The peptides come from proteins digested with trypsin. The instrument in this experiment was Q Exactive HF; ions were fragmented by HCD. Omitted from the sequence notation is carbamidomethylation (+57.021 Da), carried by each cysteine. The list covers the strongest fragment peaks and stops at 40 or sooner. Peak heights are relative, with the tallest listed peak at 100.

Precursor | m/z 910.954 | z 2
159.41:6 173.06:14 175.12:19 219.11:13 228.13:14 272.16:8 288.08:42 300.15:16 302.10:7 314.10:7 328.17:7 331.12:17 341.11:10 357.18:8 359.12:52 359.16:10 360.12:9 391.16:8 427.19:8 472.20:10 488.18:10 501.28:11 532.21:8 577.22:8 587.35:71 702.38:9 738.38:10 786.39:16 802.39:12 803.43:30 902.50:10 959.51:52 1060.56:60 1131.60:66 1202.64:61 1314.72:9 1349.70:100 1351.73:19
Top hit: GDDAIFAATGVTDGELLR
Estimated confidence: confident
Modifications: none
Formula: C78H125N21O29
Monoisotopic mass: 1819.8952 Da
Cleavages seen: 13 of 17
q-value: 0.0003
Neutral mass: 1819.893 Da
Order taken from the database: G1-D2, G14-L17
Fragment assignments:
mz,ion
173.06,b2
175.12,y1
219.11,internal-FA
288.08,b3
300.15,internal-DAI
302.10,internal-DDA
331.12,a4
341.11,b4-18
359.12,b4
472.20,b5
587.35,y5
702.38,y6
786.39,y7-17
803.43,y7
902.50,y8
959.51,y9
1060.56,y10
1131.60,y11
1202.64,y12
1349.70,y13